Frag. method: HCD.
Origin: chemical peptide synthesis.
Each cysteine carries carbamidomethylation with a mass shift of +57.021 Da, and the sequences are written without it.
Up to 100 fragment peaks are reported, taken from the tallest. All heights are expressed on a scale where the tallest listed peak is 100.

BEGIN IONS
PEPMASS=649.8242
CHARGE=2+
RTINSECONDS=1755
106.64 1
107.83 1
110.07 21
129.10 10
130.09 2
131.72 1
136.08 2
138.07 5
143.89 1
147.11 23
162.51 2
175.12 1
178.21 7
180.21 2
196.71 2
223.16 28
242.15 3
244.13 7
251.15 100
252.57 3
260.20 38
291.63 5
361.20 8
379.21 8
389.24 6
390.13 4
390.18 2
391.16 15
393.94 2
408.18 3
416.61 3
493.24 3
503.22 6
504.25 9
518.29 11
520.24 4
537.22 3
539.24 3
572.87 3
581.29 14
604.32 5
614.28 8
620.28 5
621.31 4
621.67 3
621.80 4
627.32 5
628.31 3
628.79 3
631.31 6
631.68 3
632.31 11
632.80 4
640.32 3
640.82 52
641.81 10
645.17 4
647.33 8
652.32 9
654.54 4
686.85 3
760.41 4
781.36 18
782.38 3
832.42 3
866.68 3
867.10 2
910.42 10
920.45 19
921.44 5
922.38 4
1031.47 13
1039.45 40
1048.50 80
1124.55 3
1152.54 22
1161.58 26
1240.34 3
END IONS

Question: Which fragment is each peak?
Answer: 147.11 = y1 | 260.20 = y2 | 389.24 = y3 | 518.29 = y4 | 647.33 = y5 | 760.41 = y6 | 920.45 = y7 | 1048.50 = y8 | 1161.58 = y9 | 581.29 = y9^2+ | 251.15 = b2 | 379.21 = b3 | 539.24 = b4 | 652.32 = b5 | 781.36 = b6 | 910.42 = b7 | 1039.45 = b8 | 520.24 = b8^2+ | 1152.54 = b9 | 129.10 = y1-H2O | 130.09 = y1-NH3 | 1031.47 = y8-NH3 | 361.20 = b3-H2O | 223.16 = a2 | 640.82 = precursor-H2O^2+ | 242.15 = int LQ | 110.07 = Imm-H

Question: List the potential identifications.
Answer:
1. HLQCLEEELK (99%)

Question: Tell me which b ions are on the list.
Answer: b2, b3, b4, b5, b6, b7, b8 and b9.

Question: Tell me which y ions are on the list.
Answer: y1, y2, y3, y4, y5, y6, y7, y8 and y9.

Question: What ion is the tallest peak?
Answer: The ion b2 accounts for m/z 251.15: the first 2 residues (HL), charge 1+.